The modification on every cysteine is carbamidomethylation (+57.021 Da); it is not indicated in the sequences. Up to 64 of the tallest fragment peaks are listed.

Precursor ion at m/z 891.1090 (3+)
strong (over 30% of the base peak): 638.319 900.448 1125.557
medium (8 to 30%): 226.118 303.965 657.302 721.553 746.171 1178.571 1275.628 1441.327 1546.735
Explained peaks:
1178.571 → y11
1275.628 → y12
638.319 → y12(2+)
1546.735 → y15
900.448 → b10
1125.557 → b12
226.118 → int(PQ)
Candidate peptides: {"RSPASSGSVAPQPSSPPSPAQAEPEPR": "60%", "anything else": "40%"}

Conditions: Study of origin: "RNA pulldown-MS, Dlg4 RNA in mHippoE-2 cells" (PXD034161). The sample originates from Mus musculus. Sample details: strain: mHippoE-2; material: hippocampal cell line lysate; extract: RNA pulldown, streptavidin-agarose, biotin elution. Enzymatic digestion was performed using trypsin. Measured on Q Exactive HF.